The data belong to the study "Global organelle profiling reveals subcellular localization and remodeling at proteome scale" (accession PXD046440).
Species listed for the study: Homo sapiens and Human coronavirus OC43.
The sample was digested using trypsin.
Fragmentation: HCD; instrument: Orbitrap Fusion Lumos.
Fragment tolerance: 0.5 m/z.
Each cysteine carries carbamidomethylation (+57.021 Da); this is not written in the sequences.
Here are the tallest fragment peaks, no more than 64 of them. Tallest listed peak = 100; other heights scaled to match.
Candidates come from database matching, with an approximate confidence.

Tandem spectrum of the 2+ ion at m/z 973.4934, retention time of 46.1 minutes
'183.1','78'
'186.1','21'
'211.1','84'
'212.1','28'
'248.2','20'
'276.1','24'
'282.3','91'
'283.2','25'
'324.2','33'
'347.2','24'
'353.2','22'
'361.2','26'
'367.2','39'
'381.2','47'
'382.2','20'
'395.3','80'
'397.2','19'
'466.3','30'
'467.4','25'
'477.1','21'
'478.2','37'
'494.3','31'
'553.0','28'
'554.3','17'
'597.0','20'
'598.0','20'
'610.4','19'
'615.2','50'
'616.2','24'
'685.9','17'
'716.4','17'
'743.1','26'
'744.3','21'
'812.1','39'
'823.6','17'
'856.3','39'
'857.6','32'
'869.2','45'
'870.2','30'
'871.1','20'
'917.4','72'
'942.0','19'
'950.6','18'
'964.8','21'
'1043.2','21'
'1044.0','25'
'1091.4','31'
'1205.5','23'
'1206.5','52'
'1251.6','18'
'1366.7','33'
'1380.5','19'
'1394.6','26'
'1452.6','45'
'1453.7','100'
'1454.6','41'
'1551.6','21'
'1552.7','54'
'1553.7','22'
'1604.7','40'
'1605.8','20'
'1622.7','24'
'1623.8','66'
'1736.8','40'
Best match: LPIAVSCYWLQHTETK
Conf.: secure
Mass error: -2.3 ppm | Matched intensity: 40% | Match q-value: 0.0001 | From protein: Single-strand DNA endonuclease ASTE1 (ASTE1, Q2TB18) | Protein positions: 464-479 | Taxon: Homo sapiens | Order taken from the database: S6-C7, Y8-W9, L10-Q11, T13-E14, T15-K16
Annotation: 248.2 (y_2); 478.2 (y_4); 615.2 (y_5); 856.3 (y_7); 1205.5 (y_9); 1452.6 (y_11); 1551.6 (y_12); 1622.7 (y_13); 812.1 (y_13 2+); 917.4 (y_15 2+); 211.1 (b_2); 324.2 (b_3); 395.3 (b_4); 494.3 (b_5); 1552.7 (b_13-NH3); 183.1 (a_2); 367.2 (a_4); 466.3 (a_5); 964.8 (precursor-H2O 2+); 616.2 (y_5 iso1); 1553.7 (b_13-NH3 iso1)